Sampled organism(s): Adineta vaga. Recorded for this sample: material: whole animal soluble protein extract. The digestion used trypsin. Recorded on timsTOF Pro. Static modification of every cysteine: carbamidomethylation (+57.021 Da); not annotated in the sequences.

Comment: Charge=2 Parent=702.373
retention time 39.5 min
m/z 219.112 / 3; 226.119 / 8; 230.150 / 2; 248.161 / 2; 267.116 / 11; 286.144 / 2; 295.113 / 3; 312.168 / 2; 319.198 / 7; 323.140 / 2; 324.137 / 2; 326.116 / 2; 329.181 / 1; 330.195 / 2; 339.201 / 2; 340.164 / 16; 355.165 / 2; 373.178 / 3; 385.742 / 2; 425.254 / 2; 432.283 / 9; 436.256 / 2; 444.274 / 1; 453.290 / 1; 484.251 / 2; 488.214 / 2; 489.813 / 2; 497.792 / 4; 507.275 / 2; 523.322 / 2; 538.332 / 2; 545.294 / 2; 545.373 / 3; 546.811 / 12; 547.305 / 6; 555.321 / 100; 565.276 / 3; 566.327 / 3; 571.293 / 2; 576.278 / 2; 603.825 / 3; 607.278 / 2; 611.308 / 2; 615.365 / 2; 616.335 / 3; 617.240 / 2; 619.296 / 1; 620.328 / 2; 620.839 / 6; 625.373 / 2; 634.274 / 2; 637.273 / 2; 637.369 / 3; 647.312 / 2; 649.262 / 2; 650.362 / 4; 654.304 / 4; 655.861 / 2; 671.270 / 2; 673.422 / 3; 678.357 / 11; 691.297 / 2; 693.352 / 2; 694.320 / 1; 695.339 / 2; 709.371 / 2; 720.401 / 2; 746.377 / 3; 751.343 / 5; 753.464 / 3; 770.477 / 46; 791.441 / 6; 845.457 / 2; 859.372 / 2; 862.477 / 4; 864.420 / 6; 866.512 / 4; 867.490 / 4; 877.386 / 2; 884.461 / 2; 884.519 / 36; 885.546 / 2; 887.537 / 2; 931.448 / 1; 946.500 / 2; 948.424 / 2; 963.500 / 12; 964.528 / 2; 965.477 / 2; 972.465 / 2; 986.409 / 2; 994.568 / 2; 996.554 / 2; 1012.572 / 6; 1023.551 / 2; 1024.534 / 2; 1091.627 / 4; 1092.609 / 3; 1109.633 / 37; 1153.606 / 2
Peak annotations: 248.161: y2; 319.198: y3; 432.283: y4; 545.373: y5; 673.422: y6; 770.477: y7; 385.742: y7²⁺; 884.519: y8; 1012.572: y9; 1109.633: y10; 555.321: y10²⁺; 620.839: y11²⁺; 295.113: b2; 634.274: b5; 859.372: b7; 972.465: b8; 230.150: y2-H2O; 866.512: y8-H2O; 867.490: y8-NH3; 994.568: y9-H2O; 497.792: y9-H2O²⁺; 1091.627: y10-H2O; 1092.609: y10-NH3; 546.811: y10-NH3²⁺; 617.240: b5-NH3; 267.116: a2; 226.119: internal-PQ; 339.201: internal-PQI; 340.164: internal-PQN; 523.322: internal-PQIIA; 565.276: internal-PQNPQ; 678.357: internal-PQNPQI
Match: YMPQNPQIIATK - 99%
Modifications: none | Matched intensity: 69% | Bonds covered: 10 of 11